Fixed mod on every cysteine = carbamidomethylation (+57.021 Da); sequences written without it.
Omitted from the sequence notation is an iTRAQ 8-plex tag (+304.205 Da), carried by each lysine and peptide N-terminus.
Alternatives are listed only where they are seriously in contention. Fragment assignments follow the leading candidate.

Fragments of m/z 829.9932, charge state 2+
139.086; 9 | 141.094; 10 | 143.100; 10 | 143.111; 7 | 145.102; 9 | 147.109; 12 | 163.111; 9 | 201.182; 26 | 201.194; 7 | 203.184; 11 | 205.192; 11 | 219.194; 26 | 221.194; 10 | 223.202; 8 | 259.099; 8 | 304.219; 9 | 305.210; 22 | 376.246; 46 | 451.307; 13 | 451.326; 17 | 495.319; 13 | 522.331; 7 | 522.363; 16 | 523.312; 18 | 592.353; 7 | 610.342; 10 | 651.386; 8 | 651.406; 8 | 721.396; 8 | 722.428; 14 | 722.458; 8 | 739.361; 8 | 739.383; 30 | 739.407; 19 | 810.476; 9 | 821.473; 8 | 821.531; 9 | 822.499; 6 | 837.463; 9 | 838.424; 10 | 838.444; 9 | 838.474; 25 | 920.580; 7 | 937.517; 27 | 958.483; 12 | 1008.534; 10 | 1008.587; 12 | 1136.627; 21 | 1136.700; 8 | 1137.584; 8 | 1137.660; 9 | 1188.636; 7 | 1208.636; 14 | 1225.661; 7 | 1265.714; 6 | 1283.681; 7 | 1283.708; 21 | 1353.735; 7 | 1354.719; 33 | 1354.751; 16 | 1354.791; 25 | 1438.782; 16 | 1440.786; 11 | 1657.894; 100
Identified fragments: whole tag (305.210), b1 (376.246), y1 (451.326), a2 (495.319), y2 (522.363), b2 (523.312), b3 (610.342), y3 (651.406), b4-H2O (721.396), y4 (722.428), b4 (739.383), p-NH3²⁺ (821.473), b5 (838.474), y6 (920.580), b6 (937.517), y8 (1136.627), b8 (1137.584), b9 (1208.636), y9-H2O (1265.714), y9 (1283.708)
Match: AFSEVVAEAK
Estimated probability: 0.99
Mods: only the fixed ones | Elemental formula: C61[13C]14H123N17[15N]2O22 | Mass error: +13.1 ppm | Share of listed intensity explained: 37% | Order not fixed by the main ion series: none

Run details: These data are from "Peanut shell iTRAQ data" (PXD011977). Sample source (organism): Arachis hypogaea. Experimental condition: run type: fraction series; material: shell; extract: high-pH reversed-phase peptide fraction; itraq channels: mixed treatment conditions. Peptides were produced with trypsin as the protease. The instrument was TripleTOF 5600.